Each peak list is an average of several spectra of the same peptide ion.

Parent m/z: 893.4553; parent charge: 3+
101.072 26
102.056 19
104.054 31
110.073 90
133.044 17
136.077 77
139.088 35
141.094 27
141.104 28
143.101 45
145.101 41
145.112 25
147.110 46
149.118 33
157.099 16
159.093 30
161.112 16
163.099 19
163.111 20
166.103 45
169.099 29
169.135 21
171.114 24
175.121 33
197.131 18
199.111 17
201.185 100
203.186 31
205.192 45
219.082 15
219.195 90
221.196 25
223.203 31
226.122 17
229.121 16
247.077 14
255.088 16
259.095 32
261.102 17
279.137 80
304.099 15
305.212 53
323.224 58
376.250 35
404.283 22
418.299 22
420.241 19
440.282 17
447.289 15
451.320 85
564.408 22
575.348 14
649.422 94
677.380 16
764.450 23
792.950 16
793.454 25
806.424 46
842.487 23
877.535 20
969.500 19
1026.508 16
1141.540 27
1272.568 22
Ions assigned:
* 451.32 = y1 +K[+304.2054]
* 649.42 = y3 +PT
* 764.45 = y4 +D
* 877.54 = y5 +L
* 376.25 = b1 +[+304.2054]-A
* 447.29 = b2 +A
* 677.38 = b4 +TE
* 806.42 = b5 +E
* 1026.51 = b7 +YG
* 1141.54 = b8 +N[+0.9840]
* 1272.57 = b9 +M
* 304.10 = internal GN[+0.9840]M
* 102.06 = imm. E
* 104.05 = imm. M
* 136.08 = imm. Y
* 305.21 = intact tag
Proposed peptides:
  [+304.2054]-AATEEYGN[+0.9840]MIDMGILDPTK[+304.2054] (prob. 0.99)
Modifications: an iTRAQ 8-plex tag on the N-terminus, deamidation on N8 and an iTRAQ 8-plex tag on K19; Calculated mass: 2677.3440 Da; Bonds covered: 11 of 18; Residues whose order the peaks leave open: T3-E4, Y6-G7, I10-I14, P17-T18

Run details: The sample originates from Escherichia coli. Method used for fragmentation: HCD.